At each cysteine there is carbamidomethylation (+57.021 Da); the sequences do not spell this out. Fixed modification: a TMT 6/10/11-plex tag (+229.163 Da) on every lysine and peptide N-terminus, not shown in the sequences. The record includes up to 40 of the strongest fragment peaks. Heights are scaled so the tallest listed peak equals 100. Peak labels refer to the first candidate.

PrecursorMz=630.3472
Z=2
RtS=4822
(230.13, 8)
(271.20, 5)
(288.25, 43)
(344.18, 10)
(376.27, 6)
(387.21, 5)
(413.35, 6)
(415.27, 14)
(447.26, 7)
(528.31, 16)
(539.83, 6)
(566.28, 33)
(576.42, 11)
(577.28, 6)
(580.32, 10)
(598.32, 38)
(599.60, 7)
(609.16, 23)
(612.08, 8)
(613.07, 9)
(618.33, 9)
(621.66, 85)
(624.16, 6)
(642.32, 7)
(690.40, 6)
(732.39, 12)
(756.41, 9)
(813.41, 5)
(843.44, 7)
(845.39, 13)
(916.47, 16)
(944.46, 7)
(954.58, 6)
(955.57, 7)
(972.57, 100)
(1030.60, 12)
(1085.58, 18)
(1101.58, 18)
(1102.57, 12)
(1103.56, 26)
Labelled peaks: 288.25 y2 +IR, 618.33 y5 +NSE, 732.39 y6 +N, 845.39 y7 +I, 916.47 y8 +A, 344.18 b1 +N, 415.27 b2 +A, 528.31 b3 +I, 642.32 b4 +N, 756.41 b5 +N, 843.44 b6 +S, 972.57 b7 +E, 1085.58 b8 +I, 271.20 y2-NH3, 954.58 b7-H2O, 955.57 b7-NH3, 387.21 a2, 944.46 a7, 621.66 precursor-H2O++
Top candidate: NAINNSEIR
Est. probability: 0.99
Modified residues: only the fixed ones
Molecular formula: C49[13C]4H91N16[15N]O18
Monoisotopic mass: 1258.6833 Da
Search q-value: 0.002
Specificity: one end was not made by the enzyme

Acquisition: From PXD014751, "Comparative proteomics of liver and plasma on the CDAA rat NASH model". Source organism: Rattus norvegicus. Recorded for this sample: strain: Han Wistar (RjHan:WI); time: 12 weeks on diet; diet: CDAA and CSAA animals mixed in one TMT plex. Digestion protease: trypsin. Spectra were recorded on Orbitrap Fusion Lumos using CID fragmentation. MS2 resolution: low (0.5 m/z tolerance).